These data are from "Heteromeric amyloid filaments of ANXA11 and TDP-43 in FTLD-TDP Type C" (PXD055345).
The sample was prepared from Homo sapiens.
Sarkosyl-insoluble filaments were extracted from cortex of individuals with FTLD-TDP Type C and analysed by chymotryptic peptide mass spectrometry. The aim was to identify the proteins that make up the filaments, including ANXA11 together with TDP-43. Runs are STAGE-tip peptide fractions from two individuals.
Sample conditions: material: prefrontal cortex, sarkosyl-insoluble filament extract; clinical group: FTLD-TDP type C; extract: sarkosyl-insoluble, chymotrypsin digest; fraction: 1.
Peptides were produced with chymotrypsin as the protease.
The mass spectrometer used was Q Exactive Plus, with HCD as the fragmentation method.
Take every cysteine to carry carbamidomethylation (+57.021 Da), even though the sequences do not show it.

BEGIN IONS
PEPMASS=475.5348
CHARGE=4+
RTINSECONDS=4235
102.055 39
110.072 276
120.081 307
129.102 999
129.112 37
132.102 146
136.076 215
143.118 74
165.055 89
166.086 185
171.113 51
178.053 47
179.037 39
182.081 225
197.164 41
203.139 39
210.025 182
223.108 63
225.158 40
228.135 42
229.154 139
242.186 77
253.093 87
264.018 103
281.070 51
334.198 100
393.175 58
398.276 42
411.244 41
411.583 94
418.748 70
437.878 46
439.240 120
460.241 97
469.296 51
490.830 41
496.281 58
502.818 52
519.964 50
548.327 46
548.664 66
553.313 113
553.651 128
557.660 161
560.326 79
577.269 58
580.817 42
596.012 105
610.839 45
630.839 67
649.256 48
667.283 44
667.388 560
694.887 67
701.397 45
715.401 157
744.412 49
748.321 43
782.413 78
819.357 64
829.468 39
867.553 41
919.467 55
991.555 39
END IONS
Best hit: IKGIVKDIIHDPGRGAPL
Confidence: secure
Mods: none | Theoretical neutral mass: 1898.1102 Da | Precursor error: -0.0 ppm | Matched intensity: 40% | Bonds covered: 11 of 17 | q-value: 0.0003 | Precursor neutral mass: 1898.110 Da | Residues whose order the peaks leave open: G3-I4, D7-I8, P12-A16
Fragment assignments:
y(1)	132.102
y(2)	229.154
y(7)	667.388
y(7)²⁺	334.198
y(8)	782.413
y(9)	919.467
y(9)²⁺	460.241
y(12)²⁺	630.839
y(13)²⁺	694.887
y(14)²⁺	744.412
y(16)²⁺	829.468
y(16)³⁺	553.313
y(17)³⁺	596.012
b(2)	242.186
b(8)	867.553
b(9)²⁺	490.830
b(11)³⁺	411.583
b(16)³⁺	557.660
y(5)-NH3	496.281
b(2)-NH3	225.158
internal KGIV	398.276
internal PGRGA	439.240
imm. H	110.072
imm. R	129.112
y(16)³⁺ iso1	553.651